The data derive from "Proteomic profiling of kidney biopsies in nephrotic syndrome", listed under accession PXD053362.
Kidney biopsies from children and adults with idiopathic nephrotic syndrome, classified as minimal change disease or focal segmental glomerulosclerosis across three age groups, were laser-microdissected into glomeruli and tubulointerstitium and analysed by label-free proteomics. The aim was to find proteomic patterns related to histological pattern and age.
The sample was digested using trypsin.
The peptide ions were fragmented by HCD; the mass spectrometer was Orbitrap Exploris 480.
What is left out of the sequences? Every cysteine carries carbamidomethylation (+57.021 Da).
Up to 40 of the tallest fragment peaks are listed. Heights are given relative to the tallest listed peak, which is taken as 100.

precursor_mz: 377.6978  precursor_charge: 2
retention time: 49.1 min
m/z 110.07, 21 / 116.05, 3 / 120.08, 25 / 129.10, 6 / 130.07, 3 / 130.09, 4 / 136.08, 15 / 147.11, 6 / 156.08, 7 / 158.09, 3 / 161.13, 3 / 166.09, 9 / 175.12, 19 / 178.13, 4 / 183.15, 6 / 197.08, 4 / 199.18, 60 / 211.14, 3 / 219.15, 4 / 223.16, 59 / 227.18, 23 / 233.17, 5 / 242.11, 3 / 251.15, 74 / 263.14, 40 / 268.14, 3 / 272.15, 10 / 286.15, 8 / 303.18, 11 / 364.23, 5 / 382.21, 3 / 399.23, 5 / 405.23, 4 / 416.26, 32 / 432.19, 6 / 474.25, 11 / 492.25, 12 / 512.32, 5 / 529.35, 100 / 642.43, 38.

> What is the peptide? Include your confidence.
HIPGSPF, 90%

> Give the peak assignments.
imm. H 110.07, imm. F 120.08, y1 166.09, a2 223.16, internal PGS 242.11, b2 251.15, y2 263.14, b6-H2O++ 286.15, b4 405.23, b5-H2O 474.25, b5 492.25

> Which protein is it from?
Filamin-A (FLNA, P21333), residues 1144 to 1150; it is shared, with other genes numbering 2.

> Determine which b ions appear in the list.
b2, b4 and b5.

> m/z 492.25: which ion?
Identity of m/z 492.25: b5 - the first 5 residues (HIPGS), charge 1+.